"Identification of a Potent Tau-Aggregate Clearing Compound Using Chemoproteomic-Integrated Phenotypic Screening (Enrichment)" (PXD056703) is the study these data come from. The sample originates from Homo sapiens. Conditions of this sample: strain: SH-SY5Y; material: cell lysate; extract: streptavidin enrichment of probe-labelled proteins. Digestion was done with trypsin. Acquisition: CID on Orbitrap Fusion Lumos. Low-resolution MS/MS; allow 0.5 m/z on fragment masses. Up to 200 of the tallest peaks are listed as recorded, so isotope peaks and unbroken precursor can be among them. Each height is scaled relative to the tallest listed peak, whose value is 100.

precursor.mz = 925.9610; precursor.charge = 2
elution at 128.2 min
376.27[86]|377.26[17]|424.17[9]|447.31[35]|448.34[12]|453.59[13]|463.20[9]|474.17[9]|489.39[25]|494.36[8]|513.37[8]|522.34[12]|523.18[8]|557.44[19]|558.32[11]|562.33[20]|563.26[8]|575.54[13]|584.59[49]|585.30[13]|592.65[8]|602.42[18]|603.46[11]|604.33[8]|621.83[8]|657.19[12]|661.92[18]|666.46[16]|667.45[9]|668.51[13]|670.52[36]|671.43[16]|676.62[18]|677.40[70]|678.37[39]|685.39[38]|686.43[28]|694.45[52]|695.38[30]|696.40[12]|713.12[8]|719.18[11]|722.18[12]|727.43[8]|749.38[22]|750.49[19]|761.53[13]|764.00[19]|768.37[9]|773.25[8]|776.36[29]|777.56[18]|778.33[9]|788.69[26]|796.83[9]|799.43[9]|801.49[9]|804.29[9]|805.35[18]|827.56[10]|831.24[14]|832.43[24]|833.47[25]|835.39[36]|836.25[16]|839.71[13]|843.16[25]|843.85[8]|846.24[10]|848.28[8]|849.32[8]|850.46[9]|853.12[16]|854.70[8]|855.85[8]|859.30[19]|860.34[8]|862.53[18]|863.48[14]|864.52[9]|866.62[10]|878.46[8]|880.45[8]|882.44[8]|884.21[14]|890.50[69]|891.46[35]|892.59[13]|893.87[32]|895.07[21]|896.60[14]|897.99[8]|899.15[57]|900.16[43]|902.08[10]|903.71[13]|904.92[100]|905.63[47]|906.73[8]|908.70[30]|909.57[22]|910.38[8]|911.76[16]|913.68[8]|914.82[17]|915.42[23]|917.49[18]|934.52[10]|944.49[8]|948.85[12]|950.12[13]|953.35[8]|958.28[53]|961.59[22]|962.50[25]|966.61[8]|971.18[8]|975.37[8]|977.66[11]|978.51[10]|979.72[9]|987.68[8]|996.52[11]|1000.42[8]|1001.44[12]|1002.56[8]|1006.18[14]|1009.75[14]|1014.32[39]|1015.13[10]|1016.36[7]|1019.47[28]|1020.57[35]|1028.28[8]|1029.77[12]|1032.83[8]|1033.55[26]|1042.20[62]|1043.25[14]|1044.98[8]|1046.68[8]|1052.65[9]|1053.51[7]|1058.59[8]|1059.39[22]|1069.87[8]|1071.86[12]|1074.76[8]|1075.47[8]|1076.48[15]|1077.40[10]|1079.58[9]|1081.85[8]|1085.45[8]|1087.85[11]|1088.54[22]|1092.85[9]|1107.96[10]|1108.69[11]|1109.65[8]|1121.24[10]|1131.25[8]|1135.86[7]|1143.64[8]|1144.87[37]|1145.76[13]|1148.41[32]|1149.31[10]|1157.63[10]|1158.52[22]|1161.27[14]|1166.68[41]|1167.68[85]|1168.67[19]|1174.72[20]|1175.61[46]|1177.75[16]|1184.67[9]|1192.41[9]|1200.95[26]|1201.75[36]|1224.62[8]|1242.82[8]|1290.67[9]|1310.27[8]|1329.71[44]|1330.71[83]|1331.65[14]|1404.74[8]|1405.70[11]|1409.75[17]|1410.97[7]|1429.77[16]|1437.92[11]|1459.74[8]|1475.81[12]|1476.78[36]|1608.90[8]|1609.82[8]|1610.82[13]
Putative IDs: {"GFAFVYFENVDDAK[+229.1629]": "99%"}
Bond coverage: 9 of 13; Protein: Transformer-2 protein homolog beta (TRA2B, P62995); Protein positions: 160-173; Species: Homo sapiens; Precursor neutral mass: 1849.907 Da; Stretches of unproven order: G1-V5
Peak identities: 376.27 -> y1; 377.26 -> y1 13C; 447.31 -> y2; 448.34 -> y2 13C; 494.36 -> a5; 522.34 -> b5; 562.33 -> y3; 563.26 -> y3 13C; 677.40 -> y4; 678.37 -> y4 13C; 685.39 -> b6; 832.43 -> b7; 890.50 -> y6; 891.46 -> y6 13C; 1019.47 -> y7; 1058.59 -> b9-17; 1075.47 -> b9; 1166.68 -> y8; 1329.71 -> y9; 1404.74 -> b12